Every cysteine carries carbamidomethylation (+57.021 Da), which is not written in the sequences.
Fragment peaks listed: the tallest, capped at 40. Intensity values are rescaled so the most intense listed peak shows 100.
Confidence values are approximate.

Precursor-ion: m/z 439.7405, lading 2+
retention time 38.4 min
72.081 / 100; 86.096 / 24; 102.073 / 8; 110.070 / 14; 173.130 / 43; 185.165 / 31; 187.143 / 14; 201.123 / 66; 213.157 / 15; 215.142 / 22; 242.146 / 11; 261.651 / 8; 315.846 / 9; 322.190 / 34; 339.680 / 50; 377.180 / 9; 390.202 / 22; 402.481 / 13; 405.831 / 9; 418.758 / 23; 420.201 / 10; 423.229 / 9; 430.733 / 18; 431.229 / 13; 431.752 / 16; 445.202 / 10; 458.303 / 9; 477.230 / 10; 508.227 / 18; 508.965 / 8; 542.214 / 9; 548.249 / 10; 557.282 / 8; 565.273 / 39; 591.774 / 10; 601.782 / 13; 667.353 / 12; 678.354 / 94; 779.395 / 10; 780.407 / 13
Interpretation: VTIQDFR [90%]
Intensity explained: 60%
Bond coverage: 4 of 6
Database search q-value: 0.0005
Protein match: DEK-C domain-containing protein (L484_003140, W9SBG9)
Position in protein: 105-111
Neutral mass: 877.466 Da
Annotated peaks:
ion	m/z
y2 +FR	322.190
y4 +QD	565.273
y5 +I	678.354
y5 2+	339.680
y6 +T	779.395
y6 2+	390.202
b2 +VT	201.123
y4-NH3	548.249
a2	173.130
parent-H2O 2+	430.733
parent-NH3 2+	431.229
immonium V	72.081
immonium L/I	86.096

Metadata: This one is from Morus alba. Sample details: material: suspension culture cells; extract: total protein, phenol extraction, tryptic digest; treatment: control (unelicited); time: 72 h. The digesting enzyme was trypsin. The spectra come from 6550 iFunnel Q-TOF LC/MS, and fragmentation was by CID.